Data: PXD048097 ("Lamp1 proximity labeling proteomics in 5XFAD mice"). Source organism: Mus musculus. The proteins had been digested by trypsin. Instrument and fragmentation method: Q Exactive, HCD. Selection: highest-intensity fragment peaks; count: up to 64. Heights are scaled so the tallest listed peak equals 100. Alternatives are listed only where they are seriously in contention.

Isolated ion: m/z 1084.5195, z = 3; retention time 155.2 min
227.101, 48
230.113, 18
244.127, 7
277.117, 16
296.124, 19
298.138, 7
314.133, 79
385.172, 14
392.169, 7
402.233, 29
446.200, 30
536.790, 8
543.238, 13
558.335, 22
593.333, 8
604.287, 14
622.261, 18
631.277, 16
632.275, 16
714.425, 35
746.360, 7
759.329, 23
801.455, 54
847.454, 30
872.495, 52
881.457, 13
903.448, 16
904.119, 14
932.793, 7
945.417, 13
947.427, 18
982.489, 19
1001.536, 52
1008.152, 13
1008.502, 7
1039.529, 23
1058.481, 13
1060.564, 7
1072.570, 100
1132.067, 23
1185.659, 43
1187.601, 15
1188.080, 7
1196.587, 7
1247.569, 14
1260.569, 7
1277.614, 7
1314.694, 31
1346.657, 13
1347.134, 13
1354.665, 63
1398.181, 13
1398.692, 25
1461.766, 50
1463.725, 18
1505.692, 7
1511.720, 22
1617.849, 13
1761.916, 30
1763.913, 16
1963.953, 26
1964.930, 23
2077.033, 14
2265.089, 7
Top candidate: SAAPESPGYQWLSDGSGVFEIAEASGVRPGTK as its M+1 isotope
Match confidence: uncertain, 55%
Competing matches: SAAPESPGYQ[Deamidated]WLSDGSGVFEIAEASGVRPGTK, outside chance, 30%
A deamidated peptide is hard to tell from a heavier isotope of the unmodified one.
Source protein: Heat shock protein 75 kDa, mitochondrial (Trap1, Q9CQN1)
Protein positions: 223-254
Annotation for the leading candidate: {"1072.570": "y_11", "314.133": "int(PES)", "1354.665": "y_26++", "801.455": "y_8", "872.495": "y_9", "1001.536": "y_10", "1461.766": "y_14", "227.101": "int(PE)", "1185.659": "y_12", "714.425": "y_7", "1314.694": "y_13", "1761.916": "y_18", "446.200": "int(PGYQ)", "402.233": "y_4", "1963.953": "y_20", "1398.692": "y_27++ M+1", "1132.067": "y_22++", "558.335": "y_5", "296.124": "int(PES-H2O)", "982.489": "y_20++", "230.113": "b_3", "277.117": "int(FE)", "385.172": "int(APES)", "2077.033": "y_21", "543.238": "b_6", "881.457": "y_18++", "1617.849": "y_16", "1398.181": "y_27++", "593.333": "y_12++", "536.790": "y_11++", "298.138": "int(APE)", "244.127": "int(SGV)", "1277.614": "y_24++"}